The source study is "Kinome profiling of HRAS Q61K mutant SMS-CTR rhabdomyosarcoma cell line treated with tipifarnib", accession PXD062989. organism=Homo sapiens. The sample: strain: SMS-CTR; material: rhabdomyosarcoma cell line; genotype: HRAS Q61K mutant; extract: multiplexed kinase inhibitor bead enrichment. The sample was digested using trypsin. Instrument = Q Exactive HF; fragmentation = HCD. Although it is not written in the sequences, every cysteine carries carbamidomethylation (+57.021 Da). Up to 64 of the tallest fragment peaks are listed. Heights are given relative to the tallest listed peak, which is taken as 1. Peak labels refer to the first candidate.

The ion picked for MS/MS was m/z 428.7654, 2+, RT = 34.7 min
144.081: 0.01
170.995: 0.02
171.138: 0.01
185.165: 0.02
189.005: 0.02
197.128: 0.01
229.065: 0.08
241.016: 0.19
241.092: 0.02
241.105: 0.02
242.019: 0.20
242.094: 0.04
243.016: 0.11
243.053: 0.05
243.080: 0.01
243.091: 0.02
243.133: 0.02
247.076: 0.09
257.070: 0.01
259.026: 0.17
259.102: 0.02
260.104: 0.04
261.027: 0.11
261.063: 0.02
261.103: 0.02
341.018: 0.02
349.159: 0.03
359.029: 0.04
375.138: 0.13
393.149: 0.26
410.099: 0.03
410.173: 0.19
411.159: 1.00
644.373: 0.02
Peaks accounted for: 644.373 is y6+, 185.165 is a2+
Peptide matches:
* LVELAVGR (possible)